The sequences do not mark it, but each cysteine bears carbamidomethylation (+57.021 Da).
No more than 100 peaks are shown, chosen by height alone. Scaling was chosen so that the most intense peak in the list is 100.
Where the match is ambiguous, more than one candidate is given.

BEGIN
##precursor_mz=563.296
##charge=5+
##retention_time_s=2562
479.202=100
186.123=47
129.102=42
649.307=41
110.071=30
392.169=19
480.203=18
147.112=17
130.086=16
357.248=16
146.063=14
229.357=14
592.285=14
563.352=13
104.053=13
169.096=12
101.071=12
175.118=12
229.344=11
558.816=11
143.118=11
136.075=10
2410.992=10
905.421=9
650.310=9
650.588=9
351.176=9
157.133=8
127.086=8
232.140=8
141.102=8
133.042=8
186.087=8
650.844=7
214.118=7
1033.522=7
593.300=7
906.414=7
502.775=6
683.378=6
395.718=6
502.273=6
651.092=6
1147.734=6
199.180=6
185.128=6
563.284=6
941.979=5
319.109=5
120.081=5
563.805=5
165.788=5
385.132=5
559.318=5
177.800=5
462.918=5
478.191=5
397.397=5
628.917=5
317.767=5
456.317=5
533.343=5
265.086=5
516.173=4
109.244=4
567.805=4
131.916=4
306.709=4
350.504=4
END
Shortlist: {"NVHQRPTVALLCGPHVKGAQGISCGR": 0.90}
PTMs: only the fixed ones
Molecular formula: C118H198N42O34S2
Bonds covered: 12 of 25
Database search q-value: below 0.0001
Peak labels: 479.20 = y4, 186.12 = a2, 649.31 = y6, 110.07 = H immonium, 392.17 = y3, 480.20 = y4 isotope, 592.29 = y5, 101.07 = Q immonium, 175.12 = y1, 558.82 = b10(2+), 905.42 = y9, 650.31 = y6 isotope, 351.18 = b3, 157.13 = internal AL-28, 232.14 = y2, 133.04 = C(cam) immonium, 186.09 = internal QG, 214.12 = b2, 1033.52 = y10, 502.78 = b9(2+) isotope, 502.27 = b9(2+), 185.13 = internal AL, 559.32 = b10(2+) isotope

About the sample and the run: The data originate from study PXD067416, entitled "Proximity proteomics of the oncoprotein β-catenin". The biological source of the sample is Homo sapiens. For digestion, trypsin was used. These are HCD spectra acquired on LTQ Orbitrap Velos.